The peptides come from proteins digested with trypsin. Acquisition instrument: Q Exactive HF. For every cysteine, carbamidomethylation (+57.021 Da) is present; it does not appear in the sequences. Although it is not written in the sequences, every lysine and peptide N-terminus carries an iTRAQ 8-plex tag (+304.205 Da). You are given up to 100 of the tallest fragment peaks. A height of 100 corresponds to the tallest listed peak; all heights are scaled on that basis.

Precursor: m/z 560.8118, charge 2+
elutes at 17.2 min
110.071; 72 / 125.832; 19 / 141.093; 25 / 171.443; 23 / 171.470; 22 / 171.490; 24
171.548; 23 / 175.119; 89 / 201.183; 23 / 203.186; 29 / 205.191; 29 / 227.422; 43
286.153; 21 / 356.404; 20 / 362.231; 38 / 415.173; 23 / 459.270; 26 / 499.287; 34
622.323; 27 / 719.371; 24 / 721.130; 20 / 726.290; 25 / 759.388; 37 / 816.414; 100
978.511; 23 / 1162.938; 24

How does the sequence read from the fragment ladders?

The uncharged mass of the precursor at m/z 560.8118 (2+) is 1119.609 Da.

y series, read from the C-terminus, starting from water plus a proton (19.018):
y1 175.119: +156.101 = R
y 459.270: +284.151 = possibly Q + R
y 622.323: +163.053 = Y
y 759.388: +137.065 = H
Step from the last y ion to MH+: 361.23 = G with the terminal +304.21

b fragments, read from the N-terminus, starting with one proton (1.007):
b1 362.231: +361.224 = G with the terminal +304.21
b2 499.287: +137.056 = H
b4 719.371: +220.084 = possibly G + Y
Spacing between the final b ion and MH+ minus water: 383.23 = residues not identified by this step

The complement of y 459.270 lies 57.02 from b 719.371: G
The complement of y 175.119 lies 227.13 from b 719.371: possibly A + R, or L/I + N, or Q + V

Partial sequence: GHYG[227.13 Da]R.

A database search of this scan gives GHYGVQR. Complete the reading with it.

- VQ: calculated 227.127, observed 227.13
Calculated mass 1119.609 Da; observed 1119.609 Da.

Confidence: confident
Peak annotations:
- 110.071: imm(H)
- 175.119: y1
- 286.153: y2-NH3
- 362.231: b1
- 459.270: y4
- 499.287: b2
- 622.323: y5
- 719.371: b4
- 759.388: y6